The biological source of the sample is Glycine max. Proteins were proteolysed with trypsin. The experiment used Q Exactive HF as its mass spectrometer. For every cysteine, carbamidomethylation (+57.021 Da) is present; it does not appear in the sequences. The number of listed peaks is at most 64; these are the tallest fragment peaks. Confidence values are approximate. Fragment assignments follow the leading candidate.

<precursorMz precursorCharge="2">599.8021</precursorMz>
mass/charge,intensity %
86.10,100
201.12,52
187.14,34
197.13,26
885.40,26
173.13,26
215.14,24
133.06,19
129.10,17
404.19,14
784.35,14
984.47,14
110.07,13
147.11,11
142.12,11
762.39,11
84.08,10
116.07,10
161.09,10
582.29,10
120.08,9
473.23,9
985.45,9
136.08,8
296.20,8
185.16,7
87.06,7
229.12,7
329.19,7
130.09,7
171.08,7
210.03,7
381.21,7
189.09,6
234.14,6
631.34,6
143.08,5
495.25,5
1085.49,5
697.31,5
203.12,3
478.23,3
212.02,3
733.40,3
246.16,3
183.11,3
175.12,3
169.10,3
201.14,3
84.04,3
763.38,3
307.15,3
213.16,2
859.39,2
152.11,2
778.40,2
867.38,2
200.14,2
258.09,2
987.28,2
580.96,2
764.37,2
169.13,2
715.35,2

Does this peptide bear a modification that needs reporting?
No, none.

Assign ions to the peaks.
y1 = 147.11 | y2 = 234.14 | y3 = 381.21 | y4 = 495.25 | y5 = 582.29 | y6 = 697.31 | y7 = 784.35 | y8 = 885.40 | y9 = 984.47 | y10 = 1085.49 | b2 = 215.14 | y1-H2O = 129.10 | y1-NH3 = 130.09 | y4-NH3 = 478.23 | y8-H2O = 867.38 | b2-H2O = 197.13 | b3-H2O = 296.20 | a2 = 187.14 | int. TS-CO = 161.09 | int. TS-H2O = 171.08 | int. TV-CO = 173.13 | int. TV-H2O = 183.11 | int. TS = 189.09 | int. TV = 201.12 | imm K-NH3 = 84.08 | imm L/I = 86.10 | imm N = 87.06 | imm F = 120.08

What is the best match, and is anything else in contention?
{"ITVTSDSNFSK": 0.99}

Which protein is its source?
60S ribosomal protein L22-2 (LOC100305544, C6SVK2), residues 61 to 71 (other genes whose proteins hold it: 2).

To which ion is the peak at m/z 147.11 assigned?
The peak at m/z 147.11 is assigned to y1, which represents the last residue (K), charge 1+.

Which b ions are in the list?
b2.